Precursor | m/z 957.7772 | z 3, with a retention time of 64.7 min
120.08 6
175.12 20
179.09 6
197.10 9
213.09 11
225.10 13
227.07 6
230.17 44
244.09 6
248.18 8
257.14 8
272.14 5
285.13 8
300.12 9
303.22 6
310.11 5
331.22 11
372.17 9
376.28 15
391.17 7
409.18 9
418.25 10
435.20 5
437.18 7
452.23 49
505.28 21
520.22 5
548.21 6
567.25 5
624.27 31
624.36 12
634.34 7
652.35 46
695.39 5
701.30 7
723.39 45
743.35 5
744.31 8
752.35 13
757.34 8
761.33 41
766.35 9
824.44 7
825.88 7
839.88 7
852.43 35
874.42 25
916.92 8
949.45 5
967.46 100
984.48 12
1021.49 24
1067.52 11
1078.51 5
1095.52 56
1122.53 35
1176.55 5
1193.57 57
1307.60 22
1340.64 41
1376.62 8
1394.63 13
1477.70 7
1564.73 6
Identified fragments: b7 = 967.46; y10 = 1193.57; b8 = 1095.52; y3 = 452.23; b4 = 652.35; b5 = 723.39; whole tag = 230.17; y6 = 761.33; y11 = 1340.64; b6 = 852.43; y9 = 1122.53; y5 = 624.27; y7 = 874.42; y8 = 1021.49; b10 = 1307.60; b3 = 505.28; y1 = 175.12; b11 = 1394.63; internal-SH = 225.10; a4 = 624.36; b1 = 331.22; a8 = 1067.52; internal-PD = 213.09; b2 = 418.25; internal-SH-CO = 197.10; y6-H2O++ = 372.17; b12++ = 766.35; internal-PDS = 300.12; b12-H2O++ = 757.34; b11-H2O = 1376.62; internal-HF-CO = 257.14; internal-HF = 285.13; y6-NH3 = 744.31; b15-H2O++ = 916.92; internal-PDSH = 437.18; a6 = 824.44; y12 = 1477.70; b13++ = 839.88; b4-H2O = 634.34; imm. F = 120.08; y13 = 1564.73; a1 = 303.22; internal-DQ = 244.09; y4 = 567.25; internal-HGD = 310.11; y10-NH3 = 1176.55; y2-NH3 = 272.14; a5 = 695.39; b7-H2O = 949.45; y3-NH3 = 435.20
Candidate sequences:
- (+229.16)-TSSFAEDQPDSHFATFLHGDYNR (99%)
Modified residues: a TMT 6/10/11-plex tag on the N-terminus | Elemental formula: C124[13C]4H180N33[15N]O42 | Monoisotopic mass: 2870.3099 Da | Precursor error: -0.0 ppm | Share of listed intensity explained: 90% | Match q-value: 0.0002 | Source protein: LD42035p (Dmel\CG5126, Q9VPY7) | Residues: 263-285 | Protein's organism: Drosophila melanogaster | Observed mass: 2870.310 Da

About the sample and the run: Organism(s): Drosophila melanogaster. Conditions of this sample: run type: fraction series; strain: w1118; material: thorax (skeletal muscle), male; mixed conditions: age 1 week and 8 weeks; fraction: 15. Protease for the digest: trypsin. Spectra were recorded on Orbitrap Fusion using HCD fragmentation.